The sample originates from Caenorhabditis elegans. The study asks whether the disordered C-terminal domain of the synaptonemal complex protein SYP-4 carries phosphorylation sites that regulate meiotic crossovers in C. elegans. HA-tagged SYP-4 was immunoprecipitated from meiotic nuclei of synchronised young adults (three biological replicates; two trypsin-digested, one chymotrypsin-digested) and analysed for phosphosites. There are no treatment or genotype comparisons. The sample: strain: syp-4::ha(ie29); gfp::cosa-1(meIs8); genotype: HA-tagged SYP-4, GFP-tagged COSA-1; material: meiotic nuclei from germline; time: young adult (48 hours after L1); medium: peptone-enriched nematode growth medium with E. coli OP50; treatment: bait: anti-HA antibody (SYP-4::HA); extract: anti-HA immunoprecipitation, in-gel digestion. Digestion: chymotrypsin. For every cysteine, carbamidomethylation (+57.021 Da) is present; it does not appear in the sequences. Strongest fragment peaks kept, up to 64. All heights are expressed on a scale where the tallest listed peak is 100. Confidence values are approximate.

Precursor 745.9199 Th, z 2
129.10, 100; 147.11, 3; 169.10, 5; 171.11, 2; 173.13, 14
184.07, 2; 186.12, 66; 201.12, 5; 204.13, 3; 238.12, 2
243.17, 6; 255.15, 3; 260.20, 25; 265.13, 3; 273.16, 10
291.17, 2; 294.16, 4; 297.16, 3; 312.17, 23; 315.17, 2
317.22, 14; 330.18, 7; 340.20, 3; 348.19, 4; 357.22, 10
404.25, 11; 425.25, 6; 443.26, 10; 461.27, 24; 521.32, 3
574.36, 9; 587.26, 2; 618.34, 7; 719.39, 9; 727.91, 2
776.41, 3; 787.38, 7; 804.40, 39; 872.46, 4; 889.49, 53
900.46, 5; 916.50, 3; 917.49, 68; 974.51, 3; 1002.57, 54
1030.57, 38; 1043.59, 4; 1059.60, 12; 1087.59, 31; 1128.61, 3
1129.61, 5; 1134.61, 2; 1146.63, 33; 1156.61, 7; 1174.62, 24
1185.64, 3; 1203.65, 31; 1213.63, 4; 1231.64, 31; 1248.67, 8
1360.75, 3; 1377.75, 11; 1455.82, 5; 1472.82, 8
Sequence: SIRFNEGLLGSGKL
Certainty: 99%
Elemental formula: C66H111N19O20
Monoisotopic mass: 1489.8253 Da
Explained intensity: 74%
Bonds covered: 9 of 13
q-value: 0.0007
Protein match: Galectin (lec-5, G5EFI4)
Protein positions: 88-101
Precursor neutral mass: 1489.825 Da
Ions assigned:
m/z 171.11: internal GL
m/z 173.13: a2
m/z 186.12: internal GK
m/z 201.12: b2
m/z 243.17: y2-NH3
m/z 255.15: internal SGK-H2O
m/z 260.20: y2
m/z 273.16: internal SGK
m/z 315.17: internal LGSG
m/z 317.22: y3
m/z 330.18: internal GSGK
m/z 340.20: b3-NH3
m/z 357.22: b3
m/z 404.25: y4
m/z 443.26: y5-H2O
m/z 461.27: y5
m/z 574.36: y6
m/z 618.34: b5
m/z 776.41: a7
m/z 787.38: b7-NH3
m/z 804.40: b7
m/z 889.49: a8
m/z 900.46: b8-NH3
m/z 917.49: b8
m/z 1002.57: a9
m/z 1030.57: b9
m/z 1059.60: a10
m/z 1087.59: b10
m/z 1134.61: y11
m/z 1146.63: a11
m/z 1156.61: b11-H2O
m/z 1174.62: b11
m/z 1203.65: a12
m/z 1213.63: b12-H2O
m/z 1231.64: b12